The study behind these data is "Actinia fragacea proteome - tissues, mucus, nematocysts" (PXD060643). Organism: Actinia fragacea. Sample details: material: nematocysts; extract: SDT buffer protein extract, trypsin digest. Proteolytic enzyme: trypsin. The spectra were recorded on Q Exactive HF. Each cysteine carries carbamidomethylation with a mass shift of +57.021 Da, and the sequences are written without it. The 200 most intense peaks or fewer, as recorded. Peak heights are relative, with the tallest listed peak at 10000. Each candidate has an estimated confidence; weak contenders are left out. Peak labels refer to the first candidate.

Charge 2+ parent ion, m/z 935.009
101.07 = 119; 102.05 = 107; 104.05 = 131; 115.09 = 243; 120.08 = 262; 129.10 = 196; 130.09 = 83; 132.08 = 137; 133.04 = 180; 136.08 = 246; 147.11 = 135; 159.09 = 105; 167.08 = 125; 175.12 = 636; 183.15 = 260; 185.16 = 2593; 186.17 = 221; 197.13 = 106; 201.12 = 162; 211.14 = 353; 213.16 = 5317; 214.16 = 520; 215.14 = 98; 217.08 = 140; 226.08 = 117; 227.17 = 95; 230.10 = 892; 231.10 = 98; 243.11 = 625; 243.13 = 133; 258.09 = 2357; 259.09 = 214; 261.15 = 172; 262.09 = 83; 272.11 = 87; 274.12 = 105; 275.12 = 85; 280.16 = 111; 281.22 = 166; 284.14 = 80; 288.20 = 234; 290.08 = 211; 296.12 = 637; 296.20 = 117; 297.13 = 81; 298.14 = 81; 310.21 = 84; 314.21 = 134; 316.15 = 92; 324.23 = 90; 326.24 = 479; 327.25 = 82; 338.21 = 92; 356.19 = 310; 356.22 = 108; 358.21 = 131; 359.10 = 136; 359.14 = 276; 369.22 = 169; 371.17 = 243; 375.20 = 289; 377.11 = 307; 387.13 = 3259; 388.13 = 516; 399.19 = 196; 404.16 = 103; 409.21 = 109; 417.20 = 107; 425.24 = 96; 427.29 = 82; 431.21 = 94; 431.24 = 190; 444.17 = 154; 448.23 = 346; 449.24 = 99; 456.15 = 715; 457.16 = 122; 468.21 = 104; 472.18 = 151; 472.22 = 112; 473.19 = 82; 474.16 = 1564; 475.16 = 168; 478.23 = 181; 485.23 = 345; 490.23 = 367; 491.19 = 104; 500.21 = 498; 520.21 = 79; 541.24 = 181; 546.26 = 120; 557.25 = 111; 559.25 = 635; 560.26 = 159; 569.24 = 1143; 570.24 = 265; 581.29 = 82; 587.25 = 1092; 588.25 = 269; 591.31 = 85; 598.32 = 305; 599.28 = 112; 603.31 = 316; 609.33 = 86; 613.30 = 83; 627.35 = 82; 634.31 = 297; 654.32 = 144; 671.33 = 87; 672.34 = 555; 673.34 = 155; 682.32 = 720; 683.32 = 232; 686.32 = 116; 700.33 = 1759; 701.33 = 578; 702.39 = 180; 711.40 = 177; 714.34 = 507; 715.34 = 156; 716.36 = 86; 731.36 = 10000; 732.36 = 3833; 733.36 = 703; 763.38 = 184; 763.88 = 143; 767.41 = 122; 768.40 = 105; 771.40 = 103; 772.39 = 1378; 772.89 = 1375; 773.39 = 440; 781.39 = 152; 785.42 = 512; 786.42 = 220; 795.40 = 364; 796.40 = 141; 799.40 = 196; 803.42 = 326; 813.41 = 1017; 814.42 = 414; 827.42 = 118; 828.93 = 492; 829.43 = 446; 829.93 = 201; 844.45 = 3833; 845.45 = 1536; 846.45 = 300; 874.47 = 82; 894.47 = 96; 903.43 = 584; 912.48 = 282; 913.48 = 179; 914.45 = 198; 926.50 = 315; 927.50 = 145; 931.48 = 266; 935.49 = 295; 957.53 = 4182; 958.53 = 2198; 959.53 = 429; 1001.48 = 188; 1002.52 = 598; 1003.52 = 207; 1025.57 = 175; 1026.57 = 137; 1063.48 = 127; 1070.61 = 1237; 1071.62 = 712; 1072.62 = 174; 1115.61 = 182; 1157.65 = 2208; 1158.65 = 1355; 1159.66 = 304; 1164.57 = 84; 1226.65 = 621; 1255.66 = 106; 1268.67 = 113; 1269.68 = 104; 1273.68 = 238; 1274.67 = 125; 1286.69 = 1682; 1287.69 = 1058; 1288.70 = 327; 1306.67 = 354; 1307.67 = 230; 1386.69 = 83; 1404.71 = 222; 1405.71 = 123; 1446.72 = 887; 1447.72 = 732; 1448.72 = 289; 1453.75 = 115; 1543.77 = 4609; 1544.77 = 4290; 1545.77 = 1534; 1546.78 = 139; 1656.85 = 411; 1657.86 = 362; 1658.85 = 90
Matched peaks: y1+ +R 175.12, y2+ +I 288.20, y3+ +C 448.23, y4+ +W 634.31, y5+ +P 731.36, y6+ +L 844.45, y7+ +L 957.53, y8+ +I 1070.61, y9+ +S 1157.65, y10+ +E 1286.69, y11+ +C 1446.72, y12+ +P 1543.77, y12++ 772.39, y13+ +L 1656.85, y13++ 828.93, b2+ +IV 213.16, b3+ +L 326.24, b7+ 799.40, b8+ +I 912.48, b9+ +L 1025.57, y3-NH3+ 431.21, y5-NH3+ 714.34, y6-NH3+ 827.42, y10-H2O+ 1268.67, y12-H2O++ 763.38, b7-H2O+ 781.39, b8-H2O+ 894.47, a2+ 185.16, a7+ 771.40, p-NH3++ 926.50, internal LP-CO 183.15, internal SI 201.12, internal LP 211.14, internal ES 217.08, internal IL 227.17, internal PC-CO 230.10, internal PC 258.09, internal CE-CO 262.09, internal CI 274.12, internal PW 284.14, internal CE 290.08, internal SIL-H2O 296.20, internal VLP 310.21, internal SIL 314.21, internal LLP 324.23, internal CES-H2O 359.10, internal LPC 371.17, internal CES 377.11, internal PCE 387.13, internal SILL 427.29, internal PWC 444.17, internal PCES 474.16, internal LPCE 500.21, internal LPWC 557.25, internal PCESI 587.25, internal PCESIL 700.33, E immonium 102.05, C(cam) immonium 133.04, W immonium 159.09, a2+ isotope 186.17, b2+ isotope 214.16, internal PC-CO isotope 231.10, internal PC isotope 259.09, b3+ isotope 327.25, internal PCE isotope 388.13, y3+ isotope 449.24, internal PCES isotope 475.16, internal PCESI isotope 588.25, internal PCESIL isotope 701.33, y5-NH3+ isotope 715.34, y5+ isotope 732.36, y5+ 2nd isotope 733.36, y12-H2O++ isotope 763.88, y12++ isotope 772.89, y12++ 2nd isotope 773.39, y13++ isotope 829.43, y13++ 2nd isotope 829.93, y6+ isotope 845.45, y6+ 2nd isotope 846.45, b8+ isotope 913.48, y7+ isotope 958.53, y7+ 2nd isotope 959.53, b9+ isotope 1026.57, y8+ isotope 1071.62, y8+ 2nd isotope 1072.62, y9+ isotope 1158.65, y9+ 2nd isotope 1159.66, y10-H2O+ isotope 1269.68, y10+ isotope 1287.69, y10+ 2nd isotope 1288.70, y11+ isotope 1447.72, y11+ 2nd isotope 1448.72, y12+ isotope 1544.77, y12+ 2nd isotope 1545.77, y12+ 3rd isotope 1546.78, y13+ isotope 1657.86, y13+ 2nd isotope 1658.85
Best match: IVLPCESILLPWCIR
Match confidence: 0.99
Formula: C86H141N21O21S2
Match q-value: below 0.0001
Measured neutral mass: 1868.003 Da